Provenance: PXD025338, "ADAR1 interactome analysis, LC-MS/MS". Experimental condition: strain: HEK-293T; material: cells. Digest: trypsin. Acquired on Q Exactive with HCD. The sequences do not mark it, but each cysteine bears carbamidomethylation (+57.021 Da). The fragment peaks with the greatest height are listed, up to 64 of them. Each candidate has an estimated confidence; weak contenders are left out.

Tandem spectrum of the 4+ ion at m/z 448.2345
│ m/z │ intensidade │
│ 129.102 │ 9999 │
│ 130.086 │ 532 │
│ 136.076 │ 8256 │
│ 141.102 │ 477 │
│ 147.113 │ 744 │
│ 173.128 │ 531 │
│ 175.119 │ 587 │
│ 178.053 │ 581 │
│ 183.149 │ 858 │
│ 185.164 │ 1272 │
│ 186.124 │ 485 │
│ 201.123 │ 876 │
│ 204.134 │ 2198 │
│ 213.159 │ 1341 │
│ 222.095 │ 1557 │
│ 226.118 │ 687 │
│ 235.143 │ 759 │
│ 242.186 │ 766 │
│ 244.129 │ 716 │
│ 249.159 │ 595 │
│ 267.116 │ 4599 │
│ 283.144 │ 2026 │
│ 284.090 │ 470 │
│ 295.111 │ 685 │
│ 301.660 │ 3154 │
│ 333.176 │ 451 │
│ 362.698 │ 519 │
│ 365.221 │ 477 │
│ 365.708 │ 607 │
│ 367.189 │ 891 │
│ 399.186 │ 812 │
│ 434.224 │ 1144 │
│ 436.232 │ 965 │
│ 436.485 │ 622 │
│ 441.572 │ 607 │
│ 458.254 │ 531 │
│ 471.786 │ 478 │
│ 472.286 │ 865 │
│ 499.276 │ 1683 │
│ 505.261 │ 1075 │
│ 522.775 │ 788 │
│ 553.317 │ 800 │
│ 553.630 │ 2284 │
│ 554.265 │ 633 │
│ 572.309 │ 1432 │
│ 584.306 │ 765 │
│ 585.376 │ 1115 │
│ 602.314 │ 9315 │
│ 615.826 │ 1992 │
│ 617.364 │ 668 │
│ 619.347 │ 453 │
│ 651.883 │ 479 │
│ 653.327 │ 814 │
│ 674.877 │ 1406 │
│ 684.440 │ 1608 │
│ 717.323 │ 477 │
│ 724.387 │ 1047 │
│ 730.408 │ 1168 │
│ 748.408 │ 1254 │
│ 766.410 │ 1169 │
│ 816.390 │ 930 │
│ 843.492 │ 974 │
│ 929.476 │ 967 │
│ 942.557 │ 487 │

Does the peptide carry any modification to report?
None.

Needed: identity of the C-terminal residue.
K, that is, lysine.

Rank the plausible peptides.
{"MYFDKYVLKPATEGK": "almost certain, 99%"}

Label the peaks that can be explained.
y1-H2O = 129.102 | y1-NH3 = 130.086 | Imm-Y = 136.076 | y1 = 147.113 | internal-VL-CO = 185.164 | y2-H2O = 186.124 | y2 = 204.134 | internal-VL = 213.159 | internal-LK = 242.186 | y5-H2O++ = 244.129 | a2 = 267.116 | b2 = 295.111 | y6++ = 301.660 | y3 = 333.176 | y7++ = 365.708 | internal-PATE = 399.186 | y4 = 434.224 | y9++ = 471.786 | y13+++ = 499.276 | y5 = 505.261 | y10++ = 553.317 | y14+++ = 553.630 | y6-H2O = 584.306 | y6 = 602.314 | y11++ = 617.364 | y12++ = 674.877 | y7 = 730.408 | y13++ = 748.408 | y8 = 843.492 | y9 = 942.557